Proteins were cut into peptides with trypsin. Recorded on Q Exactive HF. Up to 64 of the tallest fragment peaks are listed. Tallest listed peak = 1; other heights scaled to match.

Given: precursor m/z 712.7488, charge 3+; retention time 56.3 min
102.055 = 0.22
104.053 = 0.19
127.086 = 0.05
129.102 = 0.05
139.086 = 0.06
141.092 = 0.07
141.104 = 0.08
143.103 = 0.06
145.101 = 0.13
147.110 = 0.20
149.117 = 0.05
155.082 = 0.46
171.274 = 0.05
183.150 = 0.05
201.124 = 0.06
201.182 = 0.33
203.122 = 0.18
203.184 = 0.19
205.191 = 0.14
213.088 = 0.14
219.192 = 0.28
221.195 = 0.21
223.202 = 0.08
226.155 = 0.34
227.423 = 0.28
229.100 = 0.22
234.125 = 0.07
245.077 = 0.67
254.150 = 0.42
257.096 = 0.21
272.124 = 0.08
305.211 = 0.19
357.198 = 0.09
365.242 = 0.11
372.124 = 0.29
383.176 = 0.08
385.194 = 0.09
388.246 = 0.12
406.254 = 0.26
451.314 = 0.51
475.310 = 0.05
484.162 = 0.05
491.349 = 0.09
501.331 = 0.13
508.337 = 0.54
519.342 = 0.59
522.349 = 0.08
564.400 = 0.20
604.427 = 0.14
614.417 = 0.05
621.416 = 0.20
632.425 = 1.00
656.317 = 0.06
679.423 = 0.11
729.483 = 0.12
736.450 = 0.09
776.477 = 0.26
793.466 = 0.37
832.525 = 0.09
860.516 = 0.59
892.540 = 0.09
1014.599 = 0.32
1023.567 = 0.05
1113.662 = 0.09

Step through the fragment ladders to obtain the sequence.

The precursor appears at m/z 712.7488 with charge 3+; its neutral mass is 2135.225 Da.

y ladder from the C-terminus, baseline water + proton = 19.018:
y1 451.314: +432.296 = K(+304.21)
y2 508.337: +57.023 = G
y3 621.416: +113.079 = L/I
y4 736.450: +115.034 = D
y5 793.466: +57.016 = G
y6 892.540: +99.074 = V
y7 1023.567: +131.027 = M
Step from the final y ion to the whole peptide (MH+): 1112.66 = an open gap

b-ion series, N-terminus onward, starting at 1.007 (a proton):
b1 406.254: +405.247 = T with the terminal +304.21
b2 519.342: +113.088 = L/I
b3 632.425: +113.083 = L/I
b4 729.483: +97.058 = P
b5 860.516: +131.033 = M
b7 1014.599: +154.083 = a gap, perhaps G + P
b8 1113.662: +99.063 = V

What the steps support is [+304.2054]-TLLPM[gap 154.083]VMVGDLGK[+304.2054]; they leave the rest open. Mass does not tell L from I, so L stands for either.

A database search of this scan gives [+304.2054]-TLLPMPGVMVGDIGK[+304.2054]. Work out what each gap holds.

154.083 = PG (calculated 154.074)
The peptide's calculated mass is 2135.231 Da.

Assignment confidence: firm
Peaks accounted for:
104.053 imm. M
127.086 PG-CO internal
155.082 PG internal
229.100 PM internal
254.150 PGV internal
272.124 VGD internal
305.211 cleaved tag
383.176 PMPG internal
406.254 b1+
451.314 y1+
491.349 a2+
501.331 b2-H2O+
508.337 y2+
519.342 b2+
604.427 a3+
614.417 b3-H2O+
621.416 y3+
632.425 b3+
729.483 b4+
736.450 y4+
793.466 y5+
832.525 a5+
860.516 b5+
892.540 y6+
1014.599 b7+
1023.567 y7+
1113.662 b8+